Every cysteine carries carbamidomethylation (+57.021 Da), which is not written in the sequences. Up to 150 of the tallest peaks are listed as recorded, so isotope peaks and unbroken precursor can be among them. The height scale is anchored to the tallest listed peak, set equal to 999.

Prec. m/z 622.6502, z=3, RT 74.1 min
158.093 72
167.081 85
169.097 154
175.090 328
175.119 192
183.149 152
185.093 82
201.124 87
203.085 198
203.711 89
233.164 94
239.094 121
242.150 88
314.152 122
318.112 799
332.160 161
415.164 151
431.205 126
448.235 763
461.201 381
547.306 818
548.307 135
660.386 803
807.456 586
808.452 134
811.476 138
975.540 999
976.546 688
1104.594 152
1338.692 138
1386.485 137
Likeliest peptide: AMDLPSFEPAFLVLCR, 99%
PTMs: only the fixed ones
Chemical formula: C85H132N20O23S2
Calculated monoisotopic mass: 1864.9216 Da
Error: +3.9 ppm
Bond coverage: 10 of 15
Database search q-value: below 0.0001
Protein: Mitogen-activated protein kinase kinase kinase 4 (MAP3K4, Q9Y6R4)
Order not fixed by the main ion series: A1-M2, L4-P5, S6-F7, P9-A10, L14-C15
Annotated peaks:
ion	m/z
y1-NH3	158.093
int. PS-H2O	167.081
int. PA	169.097
a2	175.090
y1	175.119
int. PS	185.093
b2	203.085
int. PSF-H2O	314.152
b3	318.112
int. PSF	332.160
y3-NH3	431.205
y3	448.235
int. PSFE	461.201
y4	547.306
y4 M+1	548.307
y5	660.386
y6	807.456
y6 M+1	808.452
y8	975.540
y8 M+1	976.546
y9	1104.594
y11	1338.692

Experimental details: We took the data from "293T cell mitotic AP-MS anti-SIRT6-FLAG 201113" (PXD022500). The sample material stems from Homo sapiens. The study asks how SIRT6 and the anaphase-promoting complex (APC/C) regulate each other during mitosis. HEK293T cells stably expressing FLAG-tagged SIRT6 or an empty vector were arrested in mitosis with paclitaxel, and anti-FLAG immunoprecipitates were analysed by affinity purification mass spectrometry to find SIRT6 interaction partners. Recorded for this sample: strain: HEK293T; material: cells; treatment: paclitaxel (mitotic arrest); time: mitosis; medium: DMEM with 10% fetal bovine serum; extract: anti-FLAG immunoprecipitation, in-gel digest. Protease used: trypsin. MS2 spectra: HCD, acquired on Q Exactive HF.